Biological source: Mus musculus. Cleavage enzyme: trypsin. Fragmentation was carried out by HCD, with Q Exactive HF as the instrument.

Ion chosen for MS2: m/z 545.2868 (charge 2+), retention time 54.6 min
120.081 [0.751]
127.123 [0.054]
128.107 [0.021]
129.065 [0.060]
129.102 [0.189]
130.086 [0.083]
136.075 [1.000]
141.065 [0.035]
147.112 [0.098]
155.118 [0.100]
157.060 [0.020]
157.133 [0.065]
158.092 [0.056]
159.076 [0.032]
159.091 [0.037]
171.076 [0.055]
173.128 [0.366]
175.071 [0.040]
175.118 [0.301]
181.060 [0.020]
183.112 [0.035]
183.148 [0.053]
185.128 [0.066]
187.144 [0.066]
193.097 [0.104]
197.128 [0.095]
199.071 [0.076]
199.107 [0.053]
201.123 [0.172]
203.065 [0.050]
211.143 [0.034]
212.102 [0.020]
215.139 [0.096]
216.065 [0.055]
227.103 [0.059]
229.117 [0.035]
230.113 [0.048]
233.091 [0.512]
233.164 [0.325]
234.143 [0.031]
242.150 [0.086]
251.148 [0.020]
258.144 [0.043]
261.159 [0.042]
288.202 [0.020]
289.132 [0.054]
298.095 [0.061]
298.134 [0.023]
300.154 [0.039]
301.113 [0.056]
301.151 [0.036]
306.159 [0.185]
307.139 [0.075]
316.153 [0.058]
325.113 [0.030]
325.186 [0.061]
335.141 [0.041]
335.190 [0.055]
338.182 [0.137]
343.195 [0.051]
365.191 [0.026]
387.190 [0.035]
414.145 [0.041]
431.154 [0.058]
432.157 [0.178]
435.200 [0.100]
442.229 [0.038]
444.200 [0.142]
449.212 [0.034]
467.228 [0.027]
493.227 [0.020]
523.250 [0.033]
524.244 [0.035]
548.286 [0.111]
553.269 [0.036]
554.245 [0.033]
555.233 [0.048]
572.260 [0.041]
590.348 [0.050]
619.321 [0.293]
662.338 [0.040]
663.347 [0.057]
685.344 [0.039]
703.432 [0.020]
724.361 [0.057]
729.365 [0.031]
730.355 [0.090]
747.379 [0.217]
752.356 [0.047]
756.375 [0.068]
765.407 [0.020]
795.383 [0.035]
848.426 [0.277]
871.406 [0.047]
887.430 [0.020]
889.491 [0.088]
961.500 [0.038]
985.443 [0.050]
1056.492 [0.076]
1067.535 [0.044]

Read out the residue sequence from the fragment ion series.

Neutral mass 1088.559 Da (precursor m/z 545.2868, 2+).

The y ladder begins at 19.018 (water plus a proton) and is read from the C-terminus:
y1 175.118: +156.100 = R
y2 306.159: +131.041 = M
y3 435.200: +129.041 = E
y4 548.286: +113.086 = L/I
y5 619.321: +71.035 = A
y6 747.379: +128.058 = Q
y7 848.426: +101.047 = T
The last y ion falls 241.14 short of MH+, which corresponds to a gap, perhaps L/I + Q

b ions in order from the N-terminus, measured from a proton (1.007):
b(n) 129.065: +128.058 = a gap, perhaps Q, or A + G
b(n) 242.150: +113.085 = L/I
b(n) 343.195: +101.045 = T

These singly charged ions give only part of the sequence: {128.058}LTQALEMR. I and L are not distinguished.

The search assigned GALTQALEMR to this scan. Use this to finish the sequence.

The gap of 128.058 is GA, calculated 128.059.
Its calculated mass is 1088.565 Da, and the precursor gives 1088.559.

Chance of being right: 0.99
Annotated peaks:
b2+: 129.065
y1-NH3+: 158.092
y1+: 175.118
b3+: 242.150
y2-NH3+: 289.132
internal TQA: 301.151
y2+: 306.159
b4-H2O+: 325.186
b4+: 343.195
y6-H2O++: 365.191
y3+: 435.200
internal QALE: 442.229
y4+: 548.286
y5+: 619.321
y6-H2O+: 729.365
y6-NH3+: 730.355
y6+: 747.379
y7+: 848.426
Likely co-fragmented peptide: SLGEIAALTSK, 2+, precursor 545.31. Ions: y1+ 147.112, b2+ 201.123, y2+ 234.143, b3+ 258.144, y3+ 335.190, y6+ 590.348, y7+ 703.432, y9+ 889.491